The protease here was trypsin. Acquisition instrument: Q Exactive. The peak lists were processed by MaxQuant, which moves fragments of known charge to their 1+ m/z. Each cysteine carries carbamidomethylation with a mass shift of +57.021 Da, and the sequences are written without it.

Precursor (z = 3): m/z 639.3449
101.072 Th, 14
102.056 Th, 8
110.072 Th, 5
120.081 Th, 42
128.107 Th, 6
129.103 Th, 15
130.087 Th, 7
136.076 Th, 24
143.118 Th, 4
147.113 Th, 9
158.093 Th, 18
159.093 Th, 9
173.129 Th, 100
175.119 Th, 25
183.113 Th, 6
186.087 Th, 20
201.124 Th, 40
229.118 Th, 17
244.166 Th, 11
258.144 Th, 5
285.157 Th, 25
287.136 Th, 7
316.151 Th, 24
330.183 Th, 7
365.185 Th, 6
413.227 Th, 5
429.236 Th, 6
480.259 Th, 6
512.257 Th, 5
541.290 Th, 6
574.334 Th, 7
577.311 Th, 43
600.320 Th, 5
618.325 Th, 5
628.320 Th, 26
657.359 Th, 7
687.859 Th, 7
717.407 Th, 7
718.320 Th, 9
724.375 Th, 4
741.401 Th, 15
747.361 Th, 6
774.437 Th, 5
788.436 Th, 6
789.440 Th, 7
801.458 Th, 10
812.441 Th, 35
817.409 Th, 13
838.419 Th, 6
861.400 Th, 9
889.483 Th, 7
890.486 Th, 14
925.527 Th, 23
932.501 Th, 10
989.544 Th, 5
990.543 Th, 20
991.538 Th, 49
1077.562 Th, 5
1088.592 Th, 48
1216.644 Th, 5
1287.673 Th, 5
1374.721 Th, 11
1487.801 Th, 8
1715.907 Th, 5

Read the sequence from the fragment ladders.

The precursor m/z of 639.3449 at charge 3+ translates to a neutral mass of 1915.013 Da.

We read the y series from the C-terminus, starting from water plus a proton (19.018):
y1 175.119: +156.101 = R
y3 413.227: +238.108 = a gap, perhaps H + T
y4 541.290: +128.063 = Q
y5 628.320: +87.030 = S
y6 741.401: +113.081 = L/I
y7 812.441: +71.040 = A
y8 925.527: +113.086 = L/I
y9 1088.592: +163.065 = Y
y10 1216.644: +128.052 = Q
y11 1287.673: +71.029 = A
y12 1374.721: +87.048 = S
y13 1487.801: +113.080 = L/I
y15 1715.907: +228.106 = a gap, perhaps D + L/I, or E + V, or M + P
What remains between the final y ion and the whole peptide (MH+)? 200.11 = a gap, perhaps L/I + S, or T + V

The b ions, taken from the N-terminus, build up from a proton (1.007):
b2 201.124: +200.117 = a gap, perhaps L/I + S, or T + V
b3 316.151: +115.027 = D
b4 429.236: +113.085 = L/I

Combined: [200.117]DLLSAQYLALSQ[238.108]R. These steps give only the mass of each gap. I and L are not distinguished.

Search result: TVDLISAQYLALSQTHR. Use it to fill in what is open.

The gap of 200.117 is TV, calculated 200.116.
The gap of 238.108 is TH, calculated 238.107.
Whole peptide: calculated 1915.016 Da, measured 1915.013.

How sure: high, 99%
Peak identities: 101.072 is immonium Q; 110.072 is immonium H; 136.076 is immonium Y; 158.093 is y1-NH3; 173.129 is a2; 175.119 is y1; 183.113 is b2-H2O; 201.124 is b2; 229.118 is internal-DL; 287.136 is internal-SAQ; 316.151 is b3; 413.227 is y3; 429.236 is b4; 541.290 is y4; 600.320 is y10-NH3++; 628.320 is y5; 687.859 is y12++; 724.375 is y6-NH3; 741.401 is y6; 812.441 is y7; 925.527 is y8; 1088.592 is y9; 1216.644 is y10; 1287.673 is y11; 1374.721 is y12; 1487.801 is y13; 1715.907 is y15